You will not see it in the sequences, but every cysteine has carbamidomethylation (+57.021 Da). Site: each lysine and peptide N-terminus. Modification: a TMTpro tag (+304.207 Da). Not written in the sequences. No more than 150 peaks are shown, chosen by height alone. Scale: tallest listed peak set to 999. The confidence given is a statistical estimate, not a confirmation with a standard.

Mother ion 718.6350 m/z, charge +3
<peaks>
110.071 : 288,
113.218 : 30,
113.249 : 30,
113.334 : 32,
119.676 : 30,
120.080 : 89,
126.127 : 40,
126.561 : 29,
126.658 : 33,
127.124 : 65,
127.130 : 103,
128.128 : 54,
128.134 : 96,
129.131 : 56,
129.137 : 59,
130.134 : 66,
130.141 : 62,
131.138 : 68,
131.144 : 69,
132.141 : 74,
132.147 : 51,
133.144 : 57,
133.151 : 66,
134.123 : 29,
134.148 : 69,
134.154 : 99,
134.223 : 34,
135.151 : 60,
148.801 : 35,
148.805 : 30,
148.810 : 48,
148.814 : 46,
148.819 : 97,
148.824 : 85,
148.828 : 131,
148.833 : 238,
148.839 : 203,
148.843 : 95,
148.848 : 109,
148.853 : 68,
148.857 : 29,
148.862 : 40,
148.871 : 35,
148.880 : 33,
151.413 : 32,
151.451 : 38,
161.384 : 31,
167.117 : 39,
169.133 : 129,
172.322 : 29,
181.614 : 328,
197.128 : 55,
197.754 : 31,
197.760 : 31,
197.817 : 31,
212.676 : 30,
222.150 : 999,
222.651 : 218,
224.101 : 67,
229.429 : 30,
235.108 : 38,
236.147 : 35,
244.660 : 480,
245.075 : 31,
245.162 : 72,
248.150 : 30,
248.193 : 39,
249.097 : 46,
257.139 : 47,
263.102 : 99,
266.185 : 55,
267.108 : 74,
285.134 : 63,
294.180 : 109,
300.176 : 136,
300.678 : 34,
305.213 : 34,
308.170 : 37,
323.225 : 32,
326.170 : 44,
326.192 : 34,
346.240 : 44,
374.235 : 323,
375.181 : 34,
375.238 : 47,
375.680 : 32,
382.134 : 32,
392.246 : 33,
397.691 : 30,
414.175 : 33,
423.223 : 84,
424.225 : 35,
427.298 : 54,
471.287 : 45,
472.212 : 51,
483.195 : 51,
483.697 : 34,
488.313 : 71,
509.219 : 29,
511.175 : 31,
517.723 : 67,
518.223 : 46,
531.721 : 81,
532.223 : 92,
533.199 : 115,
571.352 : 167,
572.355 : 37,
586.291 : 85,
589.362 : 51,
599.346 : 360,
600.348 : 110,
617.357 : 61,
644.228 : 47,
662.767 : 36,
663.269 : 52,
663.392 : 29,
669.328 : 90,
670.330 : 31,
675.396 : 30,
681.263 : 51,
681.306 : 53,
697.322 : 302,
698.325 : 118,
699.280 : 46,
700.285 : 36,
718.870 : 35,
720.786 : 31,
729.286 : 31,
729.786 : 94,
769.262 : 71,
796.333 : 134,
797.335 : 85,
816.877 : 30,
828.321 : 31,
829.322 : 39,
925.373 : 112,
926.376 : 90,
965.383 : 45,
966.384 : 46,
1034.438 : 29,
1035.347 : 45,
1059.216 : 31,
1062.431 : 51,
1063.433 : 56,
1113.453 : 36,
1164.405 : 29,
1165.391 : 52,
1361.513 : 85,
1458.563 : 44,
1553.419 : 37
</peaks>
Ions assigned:
ion	m/z
imm H	110.071
imm F	120.080
tag reporter	126.127
tag reporter	127.124
tag reporter	127.130
tag reporter	128.128
tag reporter	128.134
tag reporter	129.131
tag reporter	129.137
tag reporter	130.134
tag reporter	130.141
tag reporter	131.138
tag reporter	131.144
tag reporter	132.141
tag reporter	132.147
tag reporter	133.144
tag reporter	133.151
tag reporter	134.148
tag reporter	134.154
tag reporter	135.151
intact tag	305.213
b2-H3PO4	471.287
b1	472.212
y4	533.199
b3-H3PO4	599.346
b3-H3PO4 13C	600.348
y5-H2O	644.228
a3	669.328
a3 13C	670.330
b3	697.322
b3 13C	698.325
y12^2+	729.286
y8	1035.347
y9	1164.405
Possible identities:
1. S[Phospho]PQPPVEEEDEHFDD (moderate, 75%)
2. none of these (very low, 25%)
Observed mass: 2152.883 Da

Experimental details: The sample comes from Homo sapiens. Recorded for this sample: strain: RPE1; material: cells; tmt mix: wild type and Cdh1 mutant, barasertib and untreated. The protease used was trypsin. Note that the data were acquired on Orbitrap Eclipse with HCD fragmentation.